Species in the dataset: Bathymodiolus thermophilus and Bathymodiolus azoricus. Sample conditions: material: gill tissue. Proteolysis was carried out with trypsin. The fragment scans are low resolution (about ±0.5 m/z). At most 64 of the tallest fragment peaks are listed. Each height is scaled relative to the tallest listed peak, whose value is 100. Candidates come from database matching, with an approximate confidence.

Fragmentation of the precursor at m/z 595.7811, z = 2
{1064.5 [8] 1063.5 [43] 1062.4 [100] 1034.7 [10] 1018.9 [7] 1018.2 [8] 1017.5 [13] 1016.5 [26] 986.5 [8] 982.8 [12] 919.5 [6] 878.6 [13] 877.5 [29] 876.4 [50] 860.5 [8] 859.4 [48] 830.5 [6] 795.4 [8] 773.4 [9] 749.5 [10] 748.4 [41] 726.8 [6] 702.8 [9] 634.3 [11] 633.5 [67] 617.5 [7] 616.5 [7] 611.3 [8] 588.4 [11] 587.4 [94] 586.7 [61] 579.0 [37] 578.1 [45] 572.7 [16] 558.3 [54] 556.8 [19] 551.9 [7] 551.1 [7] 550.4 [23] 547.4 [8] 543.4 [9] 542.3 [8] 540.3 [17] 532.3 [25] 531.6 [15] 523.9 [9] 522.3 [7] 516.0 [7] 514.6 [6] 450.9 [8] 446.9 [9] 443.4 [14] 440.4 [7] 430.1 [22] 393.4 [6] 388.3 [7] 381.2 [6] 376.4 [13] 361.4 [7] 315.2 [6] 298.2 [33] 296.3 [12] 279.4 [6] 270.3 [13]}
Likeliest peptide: KWQDQSGADR [secure, 99%]
Mods: none; Calculated monoisotopic mass: 1189.5476 Da; Mass error: +0.0 ppm; Bonds covered: 7 of 9; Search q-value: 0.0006; Observed mass: 1189.548 Da; Order not fixed by the main ion series: Q5-S6, A8-D9
Assigned peaks:
361.4 → y(3)
633.5 → y(6)
748.4 → y(7)
876.4 → y(8)
1062.4 → y(9)
315.2 → b(2)
443.4 → b(3)
558.3 → b(4)
773.4 → b(6)
830.5 → b(7)
1016.5 → b(9)
859.4 → y(8)-NH3
298.2 → b(2)-NH3
540.3 → b(4)-H2O
586.7 → parent-H2O++
634.3 → y(6) iso1
749.5 → y(7) iso1
860.5 → y(8)-NH3 iso1
877.5 → y(8) iso1
1017.5 → b(9) iso1
1063.5 → y(9) iso1